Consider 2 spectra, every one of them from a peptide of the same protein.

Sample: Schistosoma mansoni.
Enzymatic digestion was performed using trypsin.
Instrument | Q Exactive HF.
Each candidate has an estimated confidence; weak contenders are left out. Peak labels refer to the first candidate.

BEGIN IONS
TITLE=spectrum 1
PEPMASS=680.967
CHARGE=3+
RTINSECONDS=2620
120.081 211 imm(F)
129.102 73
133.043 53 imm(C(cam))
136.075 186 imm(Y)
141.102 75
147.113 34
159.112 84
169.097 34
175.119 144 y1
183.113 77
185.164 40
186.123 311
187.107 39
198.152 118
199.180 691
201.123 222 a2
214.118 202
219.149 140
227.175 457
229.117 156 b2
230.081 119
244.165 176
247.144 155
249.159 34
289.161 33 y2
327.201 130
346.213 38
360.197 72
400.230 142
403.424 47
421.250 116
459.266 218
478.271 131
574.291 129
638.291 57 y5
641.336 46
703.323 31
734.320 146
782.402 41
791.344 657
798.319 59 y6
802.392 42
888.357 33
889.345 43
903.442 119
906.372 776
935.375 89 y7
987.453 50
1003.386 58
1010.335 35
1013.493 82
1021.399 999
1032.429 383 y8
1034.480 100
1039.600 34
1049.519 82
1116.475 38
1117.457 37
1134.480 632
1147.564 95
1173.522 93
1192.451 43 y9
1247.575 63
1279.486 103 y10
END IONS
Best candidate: EVVISSFSC[+57.0215]PHC[+57.0215]GYENR
ID confidence: secure

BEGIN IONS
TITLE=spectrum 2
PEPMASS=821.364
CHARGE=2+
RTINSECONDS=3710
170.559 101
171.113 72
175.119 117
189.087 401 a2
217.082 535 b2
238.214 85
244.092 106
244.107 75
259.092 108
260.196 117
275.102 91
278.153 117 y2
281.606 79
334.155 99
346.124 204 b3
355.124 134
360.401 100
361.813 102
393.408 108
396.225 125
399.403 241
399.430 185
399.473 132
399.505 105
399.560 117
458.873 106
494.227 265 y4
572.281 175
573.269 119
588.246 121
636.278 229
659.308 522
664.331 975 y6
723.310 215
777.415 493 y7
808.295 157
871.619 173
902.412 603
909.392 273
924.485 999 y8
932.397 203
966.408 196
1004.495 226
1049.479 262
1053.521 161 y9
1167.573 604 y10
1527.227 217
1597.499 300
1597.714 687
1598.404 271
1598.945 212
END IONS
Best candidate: SEEENEFLGLTDMK
ID confidence: probable
Another precursor seems to contribute: LTNSPC[+57.0215]C[+57.0215]VVTSEFGWSANM[+15.9949]ER, charge 3, m/z 821.02; its peaks: y1 175.119, y5 636.278, y6 723.310, y7 909.392, b8 932.397, y8 966.408

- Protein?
  Putative zinc finger protein (A0A3Q0KMC4).

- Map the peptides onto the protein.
  EVVISSFSCPHCGYENR (42-58), SEEENEFLGLTDMK (420-433).

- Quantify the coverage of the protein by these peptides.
  Coverage: 31 of 442 residues, 7%.